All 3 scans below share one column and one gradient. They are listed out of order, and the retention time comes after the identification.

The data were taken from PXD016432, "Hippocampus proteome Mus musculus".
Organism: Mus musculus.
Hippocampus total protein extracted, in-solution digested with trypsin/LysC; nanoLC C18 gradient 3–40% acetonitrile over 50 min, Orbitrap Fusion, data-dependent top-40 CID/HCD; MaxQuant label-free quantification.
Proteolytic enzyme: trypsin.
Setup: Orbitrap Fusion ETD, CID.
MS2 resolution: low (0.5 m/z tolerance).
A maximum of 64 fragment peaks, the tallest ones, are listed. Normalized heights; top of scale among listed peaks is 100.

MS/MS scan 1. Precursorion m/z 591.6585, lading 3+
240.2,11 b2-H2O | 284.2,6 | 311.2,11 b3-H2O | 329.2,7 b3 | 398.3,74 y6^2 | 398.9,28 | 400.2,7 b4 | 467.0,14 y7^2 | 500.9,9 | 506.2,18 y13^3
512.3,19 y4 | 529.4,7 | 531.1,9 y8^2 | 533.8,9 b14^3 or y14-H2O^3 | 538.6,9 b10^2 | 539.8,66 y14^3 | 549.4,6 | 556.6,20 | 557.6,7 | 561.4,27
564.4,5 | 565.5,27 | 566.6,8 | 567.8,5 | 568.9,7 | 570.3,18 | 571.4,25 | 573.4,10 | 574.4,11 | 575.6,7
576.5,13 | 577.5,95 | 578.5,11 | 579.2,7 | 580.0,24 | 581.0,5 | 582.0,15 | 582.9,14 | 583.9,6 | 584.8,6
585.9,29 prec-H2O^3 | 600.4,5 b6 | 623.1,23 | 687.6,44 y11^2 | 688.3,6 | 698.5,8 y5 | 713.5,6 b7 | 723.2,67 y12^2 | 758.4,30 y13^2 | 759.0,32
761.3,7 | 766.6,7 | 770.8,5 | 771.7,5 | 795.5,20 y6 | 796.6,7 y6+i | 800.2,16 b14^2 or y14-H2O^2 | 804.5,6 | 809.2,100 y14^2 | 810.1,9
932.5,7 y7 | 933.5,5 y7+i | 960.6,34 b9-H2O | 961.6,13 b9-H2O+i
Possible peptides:
1. (+43.01)-ITAAEALKHPWISHR, high, 85%
Elution time: 46.7 minutes

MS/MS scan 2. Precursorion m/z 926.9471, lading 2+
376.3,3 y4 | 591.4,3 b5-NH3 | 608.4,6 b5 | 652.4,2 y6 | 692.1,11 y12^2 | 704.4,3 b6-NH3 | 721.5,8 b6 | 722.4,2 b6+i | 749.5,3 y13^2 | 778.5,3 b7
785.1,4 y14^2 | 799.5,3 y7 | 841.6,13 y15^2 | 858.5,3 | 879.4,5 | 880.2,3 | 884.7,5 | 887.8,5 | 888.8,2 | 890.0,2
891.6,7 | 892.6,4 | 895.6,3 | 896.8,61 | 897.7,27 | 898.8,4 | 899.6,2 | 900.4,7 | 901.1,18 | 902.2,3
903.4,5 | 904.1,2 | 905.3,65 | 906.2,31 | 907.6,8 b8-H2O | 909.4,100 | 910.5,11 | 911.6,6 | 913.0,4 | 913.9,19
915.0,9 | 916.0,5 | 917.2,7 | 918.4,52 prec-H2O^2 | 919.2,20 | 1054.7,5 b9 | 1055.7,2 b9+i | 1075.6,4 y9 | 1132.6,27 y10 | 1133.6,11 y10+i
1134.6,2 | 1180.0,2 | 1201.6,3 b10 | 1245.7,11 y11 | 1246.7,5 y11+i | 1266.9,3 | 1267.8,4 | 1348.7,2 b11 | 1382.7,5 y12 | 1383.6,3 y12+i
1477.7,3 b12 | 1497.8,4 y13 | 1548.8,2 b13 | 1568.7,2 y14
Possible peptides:
1. (+43.01)-QLADHLGFEFFEASAK, high, 90%
Elution time: 65.2 minutes

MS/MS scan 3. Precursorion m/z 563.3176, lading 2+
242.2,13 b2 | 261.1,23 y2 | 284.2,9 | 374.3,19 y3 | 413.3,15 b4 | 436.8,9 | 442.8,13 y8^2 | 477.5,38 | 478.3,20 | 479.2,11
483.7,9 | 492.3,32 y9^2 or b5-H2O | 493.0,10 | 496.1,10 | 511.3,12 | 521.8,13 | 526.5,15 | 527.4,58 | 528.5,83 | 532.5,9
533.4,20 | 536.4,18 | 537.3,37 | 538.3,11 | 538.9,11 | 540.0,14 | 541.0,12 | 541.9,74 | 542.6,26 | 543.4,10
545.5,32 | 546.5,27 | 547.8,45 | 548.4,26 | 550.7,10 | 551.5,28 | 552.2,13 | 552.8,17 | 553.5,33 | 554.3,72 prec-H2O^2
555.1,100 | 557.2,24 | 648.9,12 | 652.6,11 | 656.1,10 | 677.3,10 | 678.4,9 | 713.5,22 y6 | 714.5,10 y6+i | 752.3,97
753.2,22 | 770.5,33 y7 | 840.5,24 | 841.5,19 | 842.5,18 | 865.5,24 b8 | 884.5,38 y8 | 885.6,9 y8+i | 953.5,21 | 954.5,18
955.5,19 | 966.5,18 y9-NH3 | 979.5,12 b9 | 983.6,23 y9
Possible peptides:
1. (+43.01)-VVNGPEILNK, high, 85%
Elution time: 48.1 minutes